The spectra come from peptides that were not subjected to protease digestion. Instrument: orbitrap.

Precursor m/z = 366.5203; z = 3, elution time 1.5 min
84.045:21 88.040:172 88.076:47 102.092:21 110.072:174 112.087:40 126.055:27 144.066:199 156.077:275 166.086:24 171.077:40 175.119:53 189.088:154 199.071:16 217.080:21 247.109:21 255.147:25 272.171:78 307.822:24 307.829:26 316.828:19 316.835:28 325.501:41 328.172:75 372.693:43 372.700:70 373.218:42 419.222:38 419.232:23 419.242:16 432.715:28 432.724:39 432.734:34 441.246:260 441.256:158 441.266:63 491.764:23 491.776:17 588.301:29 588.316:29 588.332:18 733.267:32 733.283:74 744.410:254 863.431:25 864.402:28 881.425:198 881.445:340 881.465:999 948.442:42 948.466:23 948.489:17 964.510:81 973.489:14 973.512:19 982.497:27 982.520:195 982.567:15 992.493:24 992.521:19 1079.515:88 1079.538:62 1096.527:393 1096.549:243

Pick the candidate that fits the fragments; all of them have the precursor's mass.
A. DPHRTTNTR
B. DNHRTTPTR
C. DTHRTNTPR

C, sequence DTHRTNTPR.

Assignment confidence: near certain, 99%
Matched peaks: 175.119 y1 +R, 272.171 y2 +P, 373.218 y3 +T, 588.316 y5 +TN, 744.410 y6 +R, 881.465 y7 +H, 441.246 y7^2, 982.520 y8 +T, 491.764 y8^2, 217.080 b2 +DT, 255.147 y2-NH3, 432.724 y7-NH3^2, 964.510 y8-H2O, 199.071 b2-H2O, 247.109 b4-NH3^2, 88.040 a1, 189.088 a2, 110.072 immonium H, 112.087 immonium R-NH3